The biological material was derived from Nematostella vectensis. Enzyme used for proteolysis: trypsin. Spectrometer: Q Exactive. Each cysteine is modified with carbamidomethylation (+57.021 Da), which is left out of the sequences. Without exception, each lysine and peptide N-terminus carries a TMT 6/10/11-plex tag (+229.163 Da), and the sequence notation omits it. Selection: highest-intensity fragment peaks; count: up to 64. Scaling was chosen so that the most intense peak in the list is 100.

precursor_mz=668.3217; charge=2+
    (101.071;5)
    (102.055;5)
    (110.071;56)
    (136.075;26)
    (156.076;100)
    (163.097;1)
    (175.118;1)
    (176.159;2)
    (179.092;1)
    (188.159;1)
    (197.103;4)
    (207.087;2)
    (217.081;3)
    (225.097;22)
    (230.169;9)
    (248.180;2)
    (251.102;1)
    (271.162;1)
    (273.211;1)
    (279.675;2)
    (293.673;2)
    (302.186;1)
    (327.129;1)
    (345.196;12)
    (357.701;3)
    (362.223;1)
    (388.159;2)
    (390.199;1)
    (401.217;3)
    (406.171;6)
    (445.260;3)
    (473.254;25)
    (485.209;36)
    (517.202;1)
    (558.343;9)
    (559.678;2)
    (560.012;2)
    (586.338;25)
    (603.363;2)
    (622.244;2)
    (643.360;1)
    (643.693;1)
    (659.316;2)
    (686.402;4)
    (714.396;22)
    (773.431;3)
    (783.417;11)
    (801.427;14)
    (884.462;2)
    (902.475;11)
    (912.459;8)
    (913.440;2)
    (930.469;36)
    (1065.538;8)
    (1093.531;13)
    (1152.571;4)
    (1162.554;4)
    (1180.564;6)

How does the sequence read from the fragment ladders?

Precursor (2+) at m/z 668.3217: neutral mass 1334.629 Da.

y ions read from the C-terminal end; the starting point is water plus a proton (19.018):
y1 156.076: +137.058 = H
y3 406.171: +250.095 = possibly S + Y (order not shown)
y5 622.244: +216.073 = possibly D + T, or E + S (order not shown)
Step from the last y ion to MH+: 713.39 = a gap of unknown composition

b ladder from the N-terminus, baseline proton = 1.007:
b1 345.196: +344.189 = D with the terminal +229.16
b2 473.254: +128.058 = Q
b3 586.338: +113.084 = L/I
b4 714.396: +128.058 = Q
b5 801.427: +87.031 = S
b6 930.469: +129.042 = E
b7 1093.531: +163.062 = Y
b8 1180.564: +87.033 = S
From the last b ion to the whole peptide (MH+, less water): 137.06 = H

The peptide comes out as DQIQSEYSH, calculated mass 1334.631 Da. These steps cannot tell L from I.

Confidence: 99%
Peaks accounted for: 156.076 (y1), 110.071 (imm(H)), 930.469 (b6), 136.075 (imm(Y)), 586.338 (b3), 473.254 (b2), 714.396 (b4), 225.097 (y2-H2O), 801.427 (b5), 1093.531 (b7), 345.196 (b1), 783.417 (b5-H2O), 902.475 (a6), 230.169 (whole tag), 558.343 (a3), 912.459 (b6-H2O), 1065.538 (a7), 1180.564 (b8), 406.171 (y3), 102.055 (imm(E)), 101.071 (imm(Q)), 1162.554 (b8-H2O), 686.402 (a4), 1152.571 (a8), 445.260 (a2), 773.431 (a5), 217.081 (internal SE), 622.244 (y5), 659.316 (parent-H2O++), 913.440 (b6-NH3), 388.159 (y3-H2O), 251.102 (internal YS), 517.202 (y4-H2O)